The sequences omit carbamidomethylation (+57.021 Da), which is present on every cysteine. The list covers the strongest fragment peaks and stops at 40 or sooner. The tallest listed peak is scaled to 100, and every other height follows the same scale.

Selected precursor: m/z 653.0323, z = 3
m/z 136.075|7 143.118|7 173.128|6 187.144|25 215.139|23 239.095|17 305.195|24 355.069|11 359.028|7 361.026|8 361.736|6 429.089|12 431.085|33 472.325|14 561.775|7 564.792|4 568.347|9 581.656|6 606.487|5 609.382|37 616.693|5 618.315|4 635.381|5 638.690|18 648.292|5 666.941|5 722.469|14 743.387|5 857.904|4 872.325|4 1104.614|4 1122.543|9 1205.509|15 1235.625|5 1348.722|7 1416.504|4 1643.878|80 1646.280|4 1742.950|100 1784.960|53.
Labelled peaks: 472.33 y4; 609.38 y5; 305.20 y5(2+); 722.47 y6; 361.74 y6(2+); 1643.88 y15; 1742.95 y16; 581.66 y16(3+); 215.14 b2; 1122.54 b11; 1235.63 b12; 1348.72 b13; 743.39 b14(2+); 187.14 a2
Match: TLVTQNSGVEALIHAILR, carrying a sodium ion in place of a proton (+21.982 Da) at an undetermined site (low)
Neutral mass: 1956.075 Da

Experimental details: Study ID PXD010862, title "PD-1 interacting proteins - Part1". Organism: Mus musculus. Conditions of this sample: material: CD4+ effector T cells; extract: Strep-Tactin affinity purification of PD-1 complexes. The peptides result from digestion with trypsin. Instrument: Orbitrap Fusion Lumos. Note that fragments of known charge are reported as if singly charged.